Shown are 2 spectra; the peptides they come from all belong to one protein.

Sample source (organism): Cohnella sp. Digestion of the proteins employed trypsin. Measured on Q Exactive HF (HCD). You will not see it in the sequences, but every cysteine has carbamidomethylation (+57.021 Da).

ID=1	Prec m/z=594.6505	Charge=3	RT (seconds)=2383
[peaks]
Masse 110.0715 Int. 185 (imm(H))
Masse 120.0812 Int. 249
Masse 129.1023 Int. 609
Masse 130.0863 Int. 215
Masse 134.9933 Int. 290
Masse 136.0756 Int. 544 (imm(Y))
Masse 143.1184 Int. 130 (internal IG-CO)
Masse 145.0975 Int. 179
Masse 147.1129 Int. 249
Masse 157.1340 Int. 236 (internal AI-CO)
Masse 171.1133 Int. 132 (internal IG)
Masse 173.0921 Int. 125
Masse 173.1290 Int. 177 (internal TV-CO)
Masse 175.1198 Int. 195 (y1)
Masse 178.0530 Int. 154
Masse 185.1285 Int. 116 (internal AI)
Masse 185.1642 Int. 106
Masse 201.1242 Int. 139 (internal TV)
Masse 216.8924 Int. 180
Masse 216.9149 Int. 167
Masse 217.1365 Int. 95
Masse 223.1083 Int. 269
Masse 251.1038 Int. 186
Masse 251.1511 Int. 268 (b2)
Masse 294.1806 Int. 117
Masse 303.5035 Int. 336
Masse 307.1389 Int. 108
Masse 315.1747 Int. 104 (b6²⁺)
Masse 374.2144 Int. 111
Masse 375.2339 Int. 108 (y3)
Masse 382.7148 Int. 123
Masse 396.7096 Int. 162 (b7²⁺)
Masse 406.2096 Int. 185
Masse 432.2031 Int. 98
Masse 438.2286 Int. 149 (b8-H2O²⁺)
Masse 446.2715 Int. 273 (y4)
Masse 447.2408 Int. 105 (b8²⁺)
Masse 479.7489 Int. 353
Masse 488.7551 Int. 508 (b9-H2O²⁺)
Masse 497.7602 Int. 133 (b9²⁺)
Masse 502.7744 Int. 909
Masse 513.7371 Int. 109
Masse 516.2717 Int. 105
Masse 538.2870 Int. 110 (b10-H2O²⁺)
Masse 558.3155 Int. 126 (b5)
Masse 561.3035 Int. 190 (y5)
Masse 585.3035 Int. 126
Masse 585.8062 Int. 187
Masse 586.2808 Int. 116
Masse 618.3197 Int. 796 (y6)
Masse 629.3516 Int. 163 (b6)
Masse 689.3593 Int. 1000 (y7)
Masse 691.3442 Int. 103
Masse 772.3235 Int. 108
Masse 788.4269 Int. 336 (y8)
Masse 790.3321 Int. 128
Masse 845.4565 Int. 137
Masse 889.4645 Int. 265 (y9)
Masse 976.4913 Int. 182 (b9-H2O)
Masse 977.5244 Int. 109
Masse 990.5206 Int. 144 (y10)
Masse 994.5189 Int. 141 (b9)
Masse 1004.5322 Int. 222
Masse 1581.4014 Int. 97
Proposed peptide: LHIGHAYTTVAGDAISR - 99%

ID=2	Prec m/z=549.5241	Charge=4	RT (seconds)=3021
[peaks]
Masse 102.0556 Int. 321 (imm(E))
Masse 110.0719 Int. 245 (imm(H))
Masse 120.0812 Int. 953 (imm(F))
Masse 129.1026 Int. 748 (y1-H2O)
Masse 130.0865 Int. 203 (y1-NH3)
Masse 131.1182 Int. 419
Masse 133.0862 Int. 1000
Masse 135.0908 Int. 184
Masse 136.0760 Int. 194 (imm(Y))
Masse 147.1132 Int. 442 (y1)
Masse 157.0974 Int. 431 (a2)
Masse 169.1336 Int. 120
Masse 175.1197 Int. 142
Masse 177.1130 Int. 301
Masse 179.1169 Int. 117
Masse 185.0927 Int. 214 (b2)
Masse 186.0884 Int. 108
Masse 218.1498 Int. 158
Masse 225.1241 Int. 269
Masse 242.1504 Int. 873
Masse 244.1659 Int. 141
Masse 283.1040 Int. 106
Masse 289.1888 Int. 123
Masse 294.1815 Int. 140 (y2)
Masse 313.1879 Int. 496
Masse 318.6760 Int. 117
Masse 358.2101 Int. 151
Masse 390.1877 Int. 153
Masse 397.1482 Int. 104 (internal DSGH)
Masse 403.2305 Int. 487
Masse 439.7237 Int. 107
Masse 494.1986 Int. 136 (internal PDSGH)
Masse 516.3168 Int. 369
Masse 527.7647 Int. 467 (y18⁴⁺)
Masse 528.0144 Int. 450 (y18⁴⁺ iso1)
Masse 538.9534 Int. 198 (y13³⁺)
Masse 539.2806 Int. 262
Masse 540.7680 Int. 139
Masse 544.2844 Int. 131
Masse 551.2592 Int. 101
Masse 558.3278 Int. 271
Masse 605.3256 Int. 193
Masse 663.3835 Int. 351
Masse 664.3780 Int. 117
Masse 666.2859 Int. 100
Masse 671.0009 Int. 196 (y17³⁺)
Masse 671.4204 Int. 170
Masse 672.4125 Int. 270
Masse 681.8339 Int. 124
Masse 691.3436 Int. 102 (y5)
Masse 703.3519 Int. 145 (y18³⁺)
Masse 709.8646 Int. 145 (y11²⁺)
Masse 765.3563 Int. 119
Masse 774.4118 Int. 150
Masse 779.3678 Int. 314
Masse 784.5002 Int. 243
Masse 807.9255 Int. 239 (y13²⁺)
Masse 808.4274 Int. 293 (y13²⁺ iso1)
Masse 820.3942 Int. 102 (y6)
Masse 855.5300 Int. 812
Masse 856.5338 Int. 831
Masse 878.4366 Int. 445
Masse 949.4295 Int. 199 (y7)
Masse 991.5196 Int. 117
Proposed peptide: SPDSGHPVELVKEESYFFK - 99%

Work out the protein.
Methionine--tRNA ligase (metG, A0ABT6TER2, Cohnella hashimotonis).

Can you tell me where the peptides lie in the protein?
LHIGHAYTTVAGDAISR (21-37), SPDSGHPVELVKEESYFFK (158-176).

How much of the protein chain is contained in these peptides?
Coverage = 36/674 residues = 5%.